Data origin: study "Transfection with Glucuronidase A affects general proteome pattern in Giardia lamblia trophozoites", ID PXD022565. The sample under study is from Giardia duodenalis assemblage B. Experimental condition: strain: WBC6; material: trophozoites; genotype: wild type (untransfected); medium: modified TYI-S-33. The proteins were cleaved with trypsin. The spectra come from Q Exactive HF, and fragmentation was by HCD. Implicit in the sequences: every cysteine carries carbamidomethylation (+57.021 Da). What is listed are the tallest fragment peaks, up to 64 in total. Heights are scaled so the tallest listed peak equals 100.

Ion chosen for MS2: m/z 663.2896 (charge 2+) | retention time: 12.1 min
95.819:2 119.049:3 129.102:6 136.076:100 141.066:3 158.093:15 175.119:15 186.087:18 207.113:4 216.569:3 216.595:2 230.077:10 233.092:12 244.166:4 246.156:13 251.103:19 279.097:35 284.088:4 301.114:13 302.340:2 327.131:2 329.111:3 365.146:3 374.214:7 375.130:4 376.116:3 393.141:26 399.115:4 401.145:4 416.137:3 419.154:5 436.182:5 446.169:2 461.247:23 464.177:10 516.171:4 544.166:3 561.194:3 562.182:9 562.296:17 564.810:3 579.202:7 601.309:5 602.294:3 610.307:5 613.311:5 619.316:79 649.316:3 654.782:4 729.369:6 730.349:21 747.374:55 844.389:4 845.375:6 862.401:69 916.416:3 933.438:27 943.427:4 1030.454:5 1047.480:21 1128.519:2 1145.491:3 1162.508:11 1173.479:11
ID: YDNADQGTSQAR
Estimated probability: 99%
Chemical formula: C52H80N18O23; Theoretical neutral mass: 1324.5644 Da; Mass error: +0.2 ppm; Bonds covered: 11 of 11; From protein: Protein transport protein SEC23 (QR46_4109, A0A132NPK6); Protein positions: 790-801; Organism: Giardia duodenalis
Peak identities:
95.819 2 ?
119.049 3 ?
129.102 6 ?
136.076 100 imm Y
141.066 3 ?
158.093 15 y1-NH3
175.119 15 y1
186.087 18 NA internal
207.113 4 ?
216.569 3 ?
216.595 2 ?
230.077 10 DN internal
233.092 12 ?
244.166 4 ?
246.156 13 y2
251.103 19 a2
279.097 35 b2
284.088 4 ?
301.114 13 DNA internal
302.340 2 ?
327.131 2 ?
329.111 3 ?
365.146 3 a3
374.214 7 y3
375.130 4 b3-H2O
376.116 3 b3-NH3
393.141 26 b3
399.115 4 ?
401.145 4 ?
416.137 3 ?
419.154 5 ?
436.182 5 a4
446.169 2 b4-H2O
461.247 23 y4
464.177 10 b4
516.171 4 ?
544.166 3 ?
561.194 3 b5-H2O
562.182 9 b5-NH3
562.296 17 y5
564.810 3 ?
579.202 7 b5
601.309 5 y6-H2O
602.294 3 y6-NH3
610.307 5 ?
613.311 5 ?
619.316 79 y6
649.316 3 ?
654.782 4 prec-NH3^2+
729.369 6 y7-H2O
730.349 21 y7-NH3
747.374 55 y7
844.389 4 y8-H2O
845.375 6 y8-NH3
862.401 69 y8
916.416 3 y9-NH3
933.438 27 y9
943.427 4 ?
1030.454 5 y10-NH3
1047.480 21 y10
1128.519 2 ?
1145.491 3 y11-NH3
1162.508 11 y11
1173.479 11 ?